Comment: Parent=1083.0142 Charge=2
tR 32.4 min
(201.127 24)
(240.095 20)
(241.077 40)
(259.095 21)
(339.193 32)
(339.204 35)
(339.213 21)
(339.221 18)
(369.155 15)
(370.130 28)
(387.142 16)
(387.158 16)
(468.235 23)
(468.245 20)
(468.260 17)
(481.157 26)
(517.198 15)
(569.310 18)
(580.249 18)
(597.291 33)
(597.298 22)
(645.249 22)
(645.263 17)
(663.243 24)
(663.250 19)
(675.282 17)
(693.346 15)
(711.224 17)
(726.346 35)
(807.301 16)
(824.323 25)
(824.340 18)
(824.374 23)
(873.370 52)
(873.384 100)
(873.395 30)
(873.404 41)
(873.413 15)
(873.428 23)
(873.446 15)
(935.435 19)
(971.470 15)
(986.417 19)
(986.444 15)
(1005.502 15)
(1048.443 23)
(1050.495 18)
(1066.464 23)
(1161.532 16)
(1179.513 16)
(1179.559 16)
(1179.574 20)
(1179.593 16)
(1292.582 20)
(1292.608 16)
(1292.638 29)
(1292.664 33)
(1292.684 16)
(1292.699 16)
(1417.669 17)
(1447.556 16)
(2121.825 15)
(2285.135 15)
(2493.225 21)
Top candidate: [Gln->pyro-Glu]-QPKNEEDIEIIPIQEEEE, 0.90
Theoretical neutral mass: 2164.0059 Da
Precursor error: +3.7 ppm
Explained intensity: 27%
From protein: B-lymphocyte antigen CD20 (MS4A1, P11836)
Protein positions: 255-272
Neutral mass: 2164.014 Da
Stretches of unproven order: Q1-D7, I8-E9, P12-I13, Q14-E18
Fragment assignments:
* 663.250 = y5
* 873.384 = y7
* 824.340 = b7
* 1066.464 = b9
* 1179.559 = b10
* 1292.638 = b11
* 259.095 = y2-18
* 645.249 = y5-18
* 807.301 = b7-17
* 1048.443 = b9-18
* 1161.532 = b10-18
* 339.204 = internal PIQ
* 468.245 = internal PIQE
* 597.291 = internal PIQEE

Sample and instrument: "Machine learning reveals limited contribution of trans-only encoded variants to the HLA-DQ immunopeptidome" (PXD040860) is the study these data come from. Sample: Homo sapiens. Sample details: run type: fraction series; strain: IHW09031; material: HLA-homozygous B lymphoblastoid cells; medium: RPMI with 15% fetal bovine serum and sodium pyruvate; extract: HLA-DQ-bound peptides (SPVL3 antibody affinity eluate); fraction: RP-HPLC fraction 23. The samples were not digested with a protease. Instrument of acquisition: TripleTOF 5600.